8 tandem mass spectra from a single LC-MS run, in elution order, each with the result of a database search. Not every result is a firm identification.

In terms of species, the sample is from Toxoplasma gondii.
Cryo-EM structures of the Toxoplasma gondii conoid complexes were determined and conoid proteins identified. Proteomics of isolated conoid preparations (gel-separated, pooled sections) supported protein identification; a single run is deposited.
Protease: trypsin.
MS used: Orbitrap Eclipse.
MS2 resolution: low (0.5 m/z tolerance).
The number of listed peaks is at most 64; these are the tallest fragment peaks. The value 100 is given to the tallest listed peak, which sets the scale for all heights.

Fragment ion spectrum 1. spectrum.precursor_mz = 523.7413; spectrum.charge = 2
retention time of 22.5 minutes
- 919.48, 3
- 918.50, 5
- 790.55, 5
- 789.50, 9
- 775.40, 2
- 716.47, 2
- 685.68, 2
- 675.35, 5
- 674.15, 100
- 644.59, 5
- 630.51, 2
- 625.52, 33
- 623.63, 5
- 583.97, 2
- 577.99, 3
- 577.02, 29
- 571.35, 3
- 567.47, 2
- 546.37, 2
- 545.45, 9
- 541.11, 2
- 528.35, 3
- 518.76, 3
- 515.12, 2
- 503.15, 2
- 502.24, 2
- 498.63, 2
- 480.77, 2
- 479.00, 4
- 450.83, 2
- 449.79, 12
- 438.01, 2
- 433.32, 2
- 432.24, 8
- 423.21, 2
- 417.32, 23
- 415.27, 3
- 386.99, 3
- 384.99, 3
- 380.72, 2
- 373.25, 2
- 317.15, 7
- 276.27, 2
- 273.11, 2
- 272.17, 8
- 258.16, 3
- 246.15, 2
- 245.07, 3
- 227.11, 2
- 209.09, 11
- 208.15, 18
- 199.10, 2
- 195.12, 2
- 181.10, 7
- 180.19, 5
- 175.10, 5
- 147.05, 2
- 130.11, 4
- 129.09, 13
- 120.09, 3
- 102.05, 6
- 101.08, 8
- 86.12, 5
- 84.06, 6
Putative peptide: GAEDELDAAR (0.99)
Annotation:
mz,ion
674.15,y6
129.09,b2
789.50,y7
545.45,y5
432.24,y4
101.08,a2
317.15,y3
175.10,y1
790.55,y7 iso1
918.50,y8
86.12,L/I immonium
258.16,b3
528.35,y5-NH3
415.27,y4-NH3
919.48,y8 iso1
373.25,b4
546.37,y5 iso1
433.32,y4 iso1
502.24,b5

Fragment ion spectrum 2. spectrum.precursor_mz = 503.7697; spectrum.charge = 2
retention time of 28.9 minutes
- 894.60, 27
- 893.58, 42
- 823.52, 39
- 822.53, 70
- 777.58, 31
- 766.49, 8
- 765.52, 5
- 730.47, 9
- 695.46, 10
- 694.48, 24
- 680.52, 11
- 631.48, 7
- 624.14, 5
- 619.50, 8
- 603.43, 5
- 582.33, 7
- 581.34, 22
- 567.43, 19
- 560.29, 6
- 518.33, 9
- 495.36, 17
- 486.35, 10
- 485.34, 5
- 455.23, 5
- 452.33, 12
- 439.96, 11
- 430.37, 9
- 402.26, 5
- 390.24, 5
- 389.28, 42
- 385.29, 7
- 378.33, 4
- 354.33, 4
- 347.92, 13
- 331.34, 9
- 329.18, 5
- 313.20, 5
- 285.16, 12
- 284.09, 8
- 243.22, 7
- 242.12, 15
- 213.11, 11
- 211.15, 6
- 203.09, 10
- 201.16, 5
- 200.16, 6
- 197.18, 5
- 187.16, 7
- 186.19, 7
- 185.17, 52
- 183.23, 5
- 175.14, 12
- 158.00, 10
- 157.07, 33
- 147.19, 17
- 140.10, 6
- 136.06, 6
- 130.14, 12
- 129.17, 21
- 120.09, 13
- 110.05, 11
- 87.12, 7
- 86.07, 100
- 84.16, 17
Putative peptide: IAGALENYR (0.95)
Annotation:
mz,ion
822.53,y7
185.17,b2
893.58,y8
823.52,y7 iso1
157.07,a2 or y1-H2O
894.60,y8 iso1
694.48,y5
581.34,y4
242.12,b3
347.92,y5++
175.14,y1
452.33,y3
695.46,y5 iso1
582.33,y4 iso1
136.06,Y immonium
765.52,y6
313.20,b4

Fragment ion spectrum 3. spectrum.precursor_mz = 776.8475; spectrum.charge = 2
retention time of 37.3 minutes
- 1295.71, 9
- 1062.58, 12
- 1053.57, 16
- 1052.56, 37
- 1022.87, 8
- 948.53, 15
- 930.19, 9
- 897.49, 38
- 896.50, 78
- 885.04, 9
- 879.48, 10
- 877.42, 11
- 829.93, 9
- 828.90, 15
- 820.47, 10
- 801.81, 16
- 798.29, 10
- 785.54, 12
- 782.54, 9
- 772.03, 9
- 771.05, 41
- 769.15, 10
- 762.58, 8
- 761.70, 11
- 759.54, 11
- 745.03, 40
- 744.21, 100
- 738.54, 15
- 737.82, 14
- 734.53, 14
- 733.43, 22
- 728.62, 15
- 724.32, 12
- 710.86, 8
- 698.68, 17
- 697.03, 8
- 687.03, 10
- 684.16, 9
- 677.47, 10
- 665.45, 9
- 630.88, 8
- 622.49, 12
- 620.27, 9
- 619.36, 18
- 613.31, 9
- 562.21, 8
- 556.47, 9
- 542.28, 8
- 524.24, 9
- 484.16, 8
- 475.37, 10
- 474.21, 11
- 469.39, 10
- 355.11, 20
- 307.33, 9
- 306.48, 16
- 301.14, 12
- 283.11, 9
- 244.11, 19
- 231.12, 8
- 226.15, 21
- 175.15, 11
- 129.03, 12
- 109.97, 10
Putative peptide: TFGADIAGGSEGGEER (0.35); something else (0.65)
Annotation:
mz,ion
733.43,b8
306.48,b3
948.53,y10
175.15,y1
877.42,y9 or b10
474.21,b5-H2O
820.47,y8
231.12,b2-H2O

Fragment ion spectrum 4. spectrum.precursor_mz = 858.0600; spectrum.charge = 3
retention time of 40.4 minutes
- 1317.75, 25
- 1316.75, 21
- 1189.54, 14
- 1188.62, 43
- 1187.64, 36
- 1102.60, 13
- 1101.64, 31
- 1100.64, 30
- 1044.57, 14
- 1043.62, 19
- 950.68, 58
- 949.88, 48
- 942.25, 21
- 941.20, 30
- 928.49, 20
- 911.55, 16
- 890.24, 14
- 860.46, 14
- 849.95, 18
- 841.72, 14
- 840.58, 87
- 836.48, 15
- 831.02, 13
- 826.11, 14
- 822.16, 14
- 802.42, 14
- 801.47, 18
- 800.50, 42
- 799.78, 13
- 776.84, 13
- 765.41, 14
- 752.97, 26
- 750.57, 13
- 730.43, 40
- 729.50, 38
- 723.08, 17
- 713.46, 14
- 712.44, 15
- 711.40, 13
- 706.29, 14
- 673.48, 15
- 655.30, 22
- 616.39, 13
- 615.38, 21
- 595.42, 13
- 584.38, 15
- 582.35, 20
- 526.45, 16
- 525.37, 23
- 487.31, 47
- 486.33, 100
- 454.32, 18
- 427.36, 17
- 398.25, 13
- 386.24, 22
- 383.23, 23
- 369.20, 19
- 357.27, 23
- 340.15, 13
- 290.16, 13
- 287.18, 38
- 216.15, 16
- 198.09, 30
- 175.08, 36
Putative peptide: no peptide assigned

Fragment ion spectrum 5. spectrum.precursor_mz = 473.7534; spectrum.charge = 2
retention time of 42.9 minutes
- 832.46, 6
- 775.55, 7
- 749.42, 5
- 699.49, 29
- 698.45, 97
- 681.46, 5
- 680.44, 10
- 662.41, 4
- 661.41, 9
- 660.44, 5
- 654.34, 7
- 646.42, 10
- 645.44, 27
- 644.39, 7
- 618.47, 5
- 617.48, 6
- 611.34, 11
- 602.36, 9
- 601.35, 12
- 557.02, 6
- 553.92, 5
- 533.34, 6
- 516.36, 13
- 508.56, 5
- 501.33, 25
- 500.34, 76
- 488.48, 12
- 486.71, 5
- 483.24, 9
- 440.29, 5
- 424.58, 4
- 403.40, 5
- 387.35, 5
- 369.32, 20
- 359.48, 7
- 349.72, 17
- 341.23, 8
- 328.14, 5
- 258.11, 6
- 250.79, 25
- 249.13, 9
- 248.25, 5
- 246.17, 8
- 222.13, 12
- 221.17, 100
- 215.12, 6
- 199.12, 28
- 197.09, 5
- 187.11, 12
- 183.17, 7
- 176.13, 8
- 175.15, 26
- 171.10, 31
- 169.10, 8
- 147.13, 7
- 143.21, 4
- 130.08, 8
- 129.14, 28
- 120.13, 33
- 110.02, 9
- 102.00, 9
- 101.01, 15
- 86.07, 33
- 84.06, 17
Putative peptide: TFPTPLDR (0.85); something else (0.15)
Annotation:
mz,ion
221.17,a2
698.45,y6
500.34,y4
120.13,F immonium
86.07,L/I immonium
699.49,y6 iso1
175.15,y1
250.79,y4++
501.33,y4 iso1
349.72,y6++
516.36,a5
601.35,y5
680.44,y6-H2O
249.13,b2
483.24,y4-NH3
328.14,b3-H2O
403.40,y3

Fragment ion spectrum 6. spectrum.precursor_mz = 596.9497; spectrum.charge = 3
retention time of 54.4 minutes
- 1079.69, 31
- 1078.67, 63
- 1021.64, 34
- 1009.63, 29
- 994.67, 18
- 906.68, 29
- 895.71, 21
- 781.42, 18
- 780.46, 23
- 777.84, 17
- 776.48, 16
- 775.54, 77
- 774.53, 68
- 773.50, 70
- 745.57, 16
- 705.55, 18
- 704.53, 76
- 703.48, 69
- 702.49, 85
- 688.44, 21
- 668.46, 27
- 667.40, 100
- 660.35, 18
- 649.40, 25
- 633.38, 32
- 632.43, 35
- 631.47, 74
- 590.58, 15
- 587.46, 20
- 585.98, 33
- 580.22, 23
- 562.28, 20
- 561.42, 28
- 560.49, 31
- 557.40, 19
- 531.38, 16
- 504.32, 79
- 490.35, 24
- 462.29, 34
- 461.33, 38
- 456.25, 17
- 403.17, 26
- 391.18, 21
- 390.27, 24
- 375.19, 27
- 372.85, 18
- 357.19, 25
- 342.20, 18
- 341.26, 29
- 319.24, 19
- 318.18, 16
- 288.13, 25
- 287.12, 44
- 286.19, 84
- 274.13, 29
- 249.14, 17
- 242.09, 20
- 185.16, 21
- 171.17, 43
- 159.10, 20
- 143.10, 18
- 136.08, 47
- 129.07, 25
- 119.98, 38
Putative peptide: no peptide assigned

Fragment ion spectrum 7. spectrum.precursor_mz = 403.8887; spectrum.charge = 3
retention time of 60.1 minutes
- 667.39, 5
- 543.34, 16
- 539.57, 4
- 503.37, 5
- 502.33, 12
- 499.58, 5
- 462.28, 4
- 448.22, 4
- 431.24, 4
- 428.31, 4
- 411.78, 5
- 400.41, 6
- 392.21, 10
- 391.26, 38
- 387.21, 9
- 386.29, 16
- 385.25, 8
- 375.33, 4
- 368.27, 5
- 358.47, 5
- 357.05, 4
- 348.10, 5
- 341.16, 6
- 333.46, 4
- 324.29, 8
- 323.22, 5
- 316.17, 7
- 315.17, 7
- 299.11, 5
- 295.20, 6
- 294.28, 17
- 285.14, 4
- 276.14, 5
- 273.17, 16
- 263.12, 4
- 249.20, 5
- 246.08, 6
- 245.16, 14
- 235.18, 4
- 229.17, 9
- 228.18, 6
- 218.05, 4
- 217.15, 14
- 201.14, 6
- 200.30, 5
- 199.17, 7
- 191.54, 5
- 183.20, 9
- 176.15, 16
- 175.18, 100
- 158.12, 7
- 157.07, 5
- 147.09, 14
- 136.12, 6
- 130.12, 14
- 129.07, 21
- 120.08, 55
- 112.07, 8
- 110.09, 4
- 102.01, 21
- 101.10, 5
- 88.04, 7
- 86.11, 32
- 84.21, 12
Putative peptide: KVSIDFEPFK (0.95)
Annotation:
mz,ion
120.08,F immonium
391.26,y3
86.11,L/I immonium
129.07,y1-H2O
294.28,y2
543.34,b5
147.09,y1
502.33,y4-H2O
392.21,y3 iso1
315.17,b3
228.18,b2
101.10,a1
667.39,y5
428.31,b4

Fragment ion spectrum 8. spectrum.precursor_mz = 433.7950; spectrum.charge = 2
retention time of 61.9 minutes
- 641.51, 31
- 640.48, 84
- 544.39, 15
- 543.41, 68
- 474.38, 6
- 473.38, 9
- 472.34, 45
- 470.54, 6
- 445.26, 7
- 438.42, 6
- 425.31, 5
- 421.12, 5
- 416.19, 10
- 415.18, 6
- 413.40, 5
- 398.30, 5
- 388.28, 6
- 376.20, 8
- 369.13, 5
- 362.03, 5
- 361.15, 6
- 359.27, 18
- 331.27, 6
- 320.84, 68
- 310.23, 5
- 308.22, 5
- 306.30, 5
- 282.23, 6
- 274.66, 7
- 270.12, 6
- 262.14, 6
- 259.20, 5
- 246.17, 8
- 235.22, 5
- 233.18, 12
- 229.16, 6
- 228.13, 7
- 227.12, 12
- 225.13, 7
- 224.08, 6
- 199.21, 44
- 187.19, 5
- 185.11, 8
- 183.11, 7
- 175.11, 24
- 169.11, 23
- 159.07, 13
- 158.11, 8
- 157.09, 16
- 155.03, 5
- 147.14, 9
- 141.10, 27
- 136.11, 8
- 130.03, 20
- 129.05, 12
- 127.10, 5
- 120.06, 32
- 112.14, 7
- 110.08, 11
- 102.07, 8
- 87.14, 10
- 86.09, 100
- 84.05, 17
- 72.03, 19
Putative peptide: LLPALLAR (0.95)
Annotation:
mz,ion
640.48,y6
320.84,y6++
543.41,y5
472.34,y4
199.21,a2
641.51,y6 iso1
175.11,y1
359.27,y3
157.09,y1-H2O
544.39,y5 iso1
227.12,b2
473.38,y4 iso1
246.17,y2
306.30,b3-H2O